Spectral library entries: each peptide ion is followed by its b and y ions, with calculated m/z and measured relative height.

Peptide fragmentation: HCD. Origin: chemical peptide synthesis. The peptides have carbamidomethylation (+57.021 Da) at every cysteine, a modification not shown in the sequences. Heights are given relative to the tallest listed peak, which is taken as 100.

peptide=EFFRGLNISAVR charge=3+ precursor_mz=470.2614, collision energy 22
175.119/3 [y1+]
216.632/6 [y4++]
273.174/6 [y5++]
274.187/8 [y2+]
277.118/2 [b2+]
330.195/2 [y6++]
345.224/38 [y3+]
432.257/100 [y4+]
432.722/2 [b7++]
493.299/5 [y9++]
545.341/20 [y5+]
566.833/26 [y10++]
640.367/4 [y11++]
659.383/19 [y6+]
750.393/3 [b6+]
864.436/11 [b7+]

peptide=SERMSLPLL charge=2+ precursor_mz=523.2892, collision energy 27
132.102/19 [y1+]
245.186/4 [y2+]
342.239/39 [y3+]
352.673/3 [b6++]
401.200/91 [b7++]
455.323/2 [y4+]
457.742/13 [b8++]
591.255/4 [b5+]
704.340/100 [b6+]
801.392/2 [b7+]
914.476/48 [b8+]

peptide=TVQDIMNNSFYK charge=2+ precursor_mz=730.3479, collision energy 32
147.113/39 [y1+]
201.123/54 [b2+]
310.176/53 [y2+]
329.182/16 [b3+]
444.209/27 [b4+]
457.245/26 [y3+]
544.277/19 [y4+]
658.320/27 [y5+]
772.362/58 [y6+]
903.403/100 [y7+]
1016.487/44 [y8+]
1131.514/53 [y9+]
1259.573/31 [y10+]

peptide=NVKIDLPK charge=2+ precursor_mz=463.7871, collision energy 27
147.113/10 [y1+]
214.119/23 [b2+]
244.166/47 [y2+]
342.214/4 [b3+]
357.250/29 [y3+]
406.766/19 [y7++]
472.277/10 [y4+]
570.325/26 [b5+]
585.361/43 [y5+]
683.409/27 [b6+]
713.456/100 [y6+]
780.461/2 [b7+]
812.524/7 [y7+]

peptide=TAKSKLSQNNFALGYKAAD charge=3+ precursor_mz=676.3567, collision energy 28
134.045/17 [y1+]
173.092/30 [b2+]
205.082/10 [y2+]
276.119/3 [y3+]
301.187/7 [b3+]
369.195/5 [y7++]
388.219/4 [b4+]
404.214/28 [y4+]
422.748/3 [b8++]
479.769/10 [b9++]
516.314/4 [b5+]
536.791/38 [b10++]
567.277/18 [y5+]
610.325/40 [b11++]
624.299/100 [y6+]
645.844/48 [b12++]
702.386/25 [b13++]
716.430/5 [b7+]
730.896/12 [b14++]
737.383/78 [y7+]
808.420/81 [y8+]
812.428/20 [b15++]
863.942/21 [y16++]
876.476/8 [b16++]
911.994/6 [b17++]
927.989/23 [y17++]
947.513/7 [b18++]
955.488/24 [y9+]
958.532/6 [b9+]
1069.531/7 [y10+]
1072.575/5 [b10+]
1183.574/4 [y11+]